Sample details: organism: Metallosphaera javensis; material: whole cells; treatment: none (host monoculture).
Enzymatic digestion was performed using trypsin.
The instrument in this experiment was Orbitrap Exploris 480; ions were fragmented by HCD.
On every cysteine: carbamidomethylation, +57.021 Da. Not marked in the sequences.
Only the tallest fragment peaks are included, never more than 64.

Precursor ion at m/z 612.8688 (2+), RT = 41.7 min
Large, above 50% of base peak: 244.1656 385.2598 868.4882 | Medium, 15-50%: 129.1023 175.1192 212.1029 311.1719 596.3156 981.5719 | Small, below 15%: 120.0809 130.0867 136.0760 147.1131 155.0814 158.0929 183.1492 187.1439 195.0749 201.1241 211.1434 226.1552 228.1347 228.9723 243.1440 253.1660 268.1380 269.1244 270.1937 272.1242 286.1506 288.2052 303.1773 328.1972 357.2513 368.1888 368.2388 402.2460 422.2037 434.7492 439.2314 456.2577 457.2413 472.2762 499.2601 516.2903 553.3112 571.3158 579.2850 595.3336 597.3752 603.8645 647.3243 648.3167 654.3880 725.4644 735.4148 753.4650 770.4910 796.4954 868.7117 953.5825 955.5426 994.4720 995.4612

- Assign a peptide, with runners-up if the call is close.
  LRDIVGVDLPK [very high]

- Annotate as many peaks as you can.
  147.1131 y1 +K | 244.1656 y2 +P | 357.2513 y3 +L | 472.2762 y4 +D | 955.5426 y9 | 270.1937 b2 +LR | 597.3752 b5 +DIV | 654.3880 b6 +G | 753.4650 b7 +V | 868.4882 b8 +D | 434.7492 b8(2+) | 981.5719 b9 +L | 129.1023 y1-H2O | 130.0867 y1-NH3 | 226.1552 y2-H2O | 253.1660 b2-NH3 | 368.1888 b3-NH3 | 725.4644 a7 | 953.5825 a9 | 603.8645 prec-H2O(2+) | 183.1492 int LP-CO | 211.1434 int LP | 272.1242 int GVD

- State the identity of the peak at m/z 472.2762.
  The peak at m/z 472.2762 comes from y4, that is, the last 4 residues (DLPK), charge 1+.

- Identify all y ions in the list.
  y1, y2, y3, y4 and y9.